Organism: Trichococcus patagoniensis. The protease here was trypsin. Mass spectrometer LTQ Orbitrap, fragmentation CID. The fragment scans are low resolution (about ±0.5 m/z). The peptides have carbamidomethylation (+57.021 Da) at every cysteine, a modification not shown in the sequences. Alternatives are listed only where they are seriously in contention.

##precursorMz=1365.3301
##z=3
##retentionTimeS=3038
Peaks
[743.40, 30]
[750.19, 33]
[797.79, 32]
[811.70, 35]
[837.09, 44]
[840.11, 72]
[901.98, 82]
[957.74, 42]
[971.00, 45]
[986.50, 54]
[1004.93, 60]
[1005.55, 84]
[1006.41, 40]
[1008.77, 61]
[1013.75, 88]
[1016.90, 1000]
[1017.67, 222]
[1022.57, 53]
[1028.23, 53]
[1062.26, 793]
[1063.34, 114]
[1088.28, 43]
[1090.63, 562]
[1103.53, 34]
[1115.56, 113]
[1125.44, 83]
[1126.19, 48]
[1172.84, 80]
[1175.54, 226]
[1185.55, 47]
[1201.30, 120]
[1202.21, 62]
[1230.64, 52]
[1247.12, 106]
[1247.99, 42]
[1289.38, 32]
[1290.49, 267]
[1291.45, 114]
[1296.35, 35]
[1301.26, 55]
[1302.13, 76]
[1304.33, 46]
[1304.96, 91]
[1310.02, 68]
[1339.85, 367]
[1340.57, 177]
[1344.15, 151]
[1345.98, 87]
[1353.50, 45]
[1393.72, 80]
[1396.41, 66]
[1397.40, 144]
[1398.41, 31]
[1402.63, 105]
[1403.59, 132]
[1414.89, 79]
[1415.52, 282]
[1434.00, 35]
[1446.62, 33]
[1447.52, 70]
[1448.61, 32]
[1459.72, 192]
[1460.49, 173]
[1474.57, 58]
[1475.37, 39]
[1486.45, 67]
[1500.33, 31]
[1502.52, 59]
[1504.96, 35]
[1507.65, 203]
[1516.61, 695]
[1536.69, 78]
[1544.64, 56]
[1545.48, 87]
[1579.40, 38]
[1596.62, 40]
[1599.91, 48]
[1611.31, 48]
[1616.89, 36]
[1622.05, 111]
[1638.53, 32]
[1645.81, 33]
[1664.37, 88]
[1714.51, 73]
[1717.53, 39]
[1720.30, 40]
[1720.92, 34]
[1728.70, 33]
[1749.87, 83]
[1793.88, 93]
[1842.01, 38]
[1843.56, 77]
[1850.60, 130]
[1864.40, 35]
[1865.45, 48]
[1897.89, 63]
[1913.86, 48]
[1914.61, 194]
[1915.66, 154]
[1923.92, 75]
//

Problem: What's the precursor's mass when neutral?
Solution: Taking the proton mass 1.00728 off the m/z and then multiplying by 3 gives 4092.968 Da.

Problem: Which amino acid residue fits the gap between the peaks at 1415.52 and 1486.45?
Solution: Gap 70.93: alanine (A), residue mass 71.04.

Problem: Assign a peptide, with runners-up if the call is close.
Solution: MAHEFGNDGEITIANNEAFPADQM[Oxidation]ALDIGPASIELFTK
Estimated confidence: high, 90%

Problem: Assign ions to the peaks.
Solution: 750.19 is y6; 1062.26 is y10; 1175.54 is y11 +I; 1290.49 is y12 +D; 1403.59 is y13 +L; 1474.57 is y14 +A; 1749.87 is y16 +QM[Oxidation]; 1016.90 is y19 2+ +PAD; 1090.63 is y20 2+ +F; 1304.96 is y24 2+; 1339.85 is y25 2+ +A; 1596.62 is y30 2+; 1088.28 is b10; 1201.30 is b11 +I; 1415.52 is b13 +TI; 1486.45 is b14 +A; 1714.51 is b16 +NN; 1843.56 is b17 +E; 1914.61 is b18 +A; 957.74 is b18 2+; 1115.56 is b21 2+ +FPA; 1172.84 is b22 2+ +D; 1345.98 is b25 2+ +QM[Oxidation]A; 1402.63 is b26 2+ +L; 1516.61 is b28 2+ +DI; 1545.48 is b29 2+ +G; 1793.88 is b34 2+; 1850.60 is b35 2+ +L; 1923.92 is b36 2+ +F; 1397.40 is b13-H2O; 1507.65 is b28-H2O 2+; 1063.34 is y10 isotope; 1202.21 is b11 isotope; 1291.45 is y12 isotope; 1475.37 is y14 isotope; 1915.66 is b18 isotope

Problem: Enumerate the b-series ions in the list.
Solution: b10, b11, b13, b14, b16, b17, b18, b21, b22, b25, b26, b28, b29, b34, b35 and b36.

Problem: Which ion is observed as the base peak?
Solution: The annotation at m/z 1016.90 is y19 2+, which stands for the last 19 residues (PADQMALDIGPASIELFTK), charge 2+.

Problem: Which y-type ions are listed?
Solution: y6, y10, y11, y12, y13, y14, y16, y19, y20, y24, y25 and y30.

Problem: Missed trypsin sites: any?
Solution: The peptide contains none.